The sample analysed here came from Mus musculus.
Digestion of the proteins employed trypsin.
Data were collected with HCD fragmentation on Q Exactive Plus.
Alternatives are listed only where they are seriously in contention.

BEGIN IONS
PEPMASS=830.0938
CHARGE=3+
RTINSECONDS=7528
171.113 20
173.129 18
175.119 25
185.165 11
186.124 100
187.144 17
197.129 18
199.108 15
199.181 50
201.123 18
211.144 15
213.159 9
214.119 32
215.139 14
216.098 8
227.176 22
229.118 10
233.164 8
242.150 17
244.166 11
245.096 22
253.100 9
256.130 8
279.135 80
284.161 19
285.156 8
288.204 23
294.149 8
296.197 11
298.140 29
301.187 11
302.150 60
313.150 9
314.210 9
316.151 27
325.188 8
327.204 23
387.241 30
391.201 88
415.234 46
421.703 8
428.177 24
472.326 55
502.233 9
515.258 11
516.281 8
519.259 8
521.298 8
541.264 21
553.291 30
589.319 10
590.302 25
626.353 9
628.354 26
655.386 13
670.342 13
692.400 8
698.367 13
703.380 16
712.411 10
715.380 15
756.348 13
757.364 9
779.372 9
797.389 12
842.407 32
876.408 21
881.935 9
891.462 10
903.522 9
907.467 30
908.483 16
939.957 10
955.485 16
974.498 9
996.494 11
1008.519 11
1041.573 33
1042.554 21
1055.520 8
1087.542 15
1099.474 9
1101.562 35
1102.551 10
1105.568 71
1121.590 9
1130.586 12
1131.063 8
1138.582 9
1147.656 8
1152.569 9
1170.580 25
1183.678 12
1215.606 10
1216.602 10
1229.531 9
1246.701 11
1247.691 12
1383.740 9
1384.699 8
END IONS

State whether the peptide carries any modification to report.
Yes, it carries oxidation on M22.

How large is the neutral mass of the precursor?
2487.260 Da; that is (m/z − 1.00728) times 3.

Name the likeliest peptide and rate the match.
NVPGFLPTNDLSQPTGFLAQPM(+15.99)K (confident)

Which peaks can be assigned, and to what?
a(2): 186.124
y(3): 391.201
y(10): 1105.568
internal PGF: 302.150
internal PGFL: 415.234
y(10)-CH4SO: 1041.573
b(2): 214.119
y(10)^2: 553.291
y(8): 907.467
internal DLS-H2O: 298.140
internal DLS: 316.151
b(6): 628.354
y(5): 590.302
internal PTND: 428.177
y(3)-CH4SO: 327.204
internal PTNDL: 541.264
y(6): 703.380
b(5): 515.258
y(9): 1008.519
y(11)-NH3: 1216.602
y(11)-H2O: 1215.606
internal PTN: 313.150
y(4)-NH3: 502.233
internal PTGFL: 516.281
b(10): 1055.520
internal PTG: 256.130
y(4): 519.259
y(2): 294.149

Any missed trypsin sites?
Zero missed sites.

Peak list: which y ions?
y2, y3, y4, y5, y6, y8, y9 and y10.

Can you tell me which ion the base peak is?
Ion a(2) is the peak at m/z 186.124: the first 2 residues (NV), charge 1+, minus CO.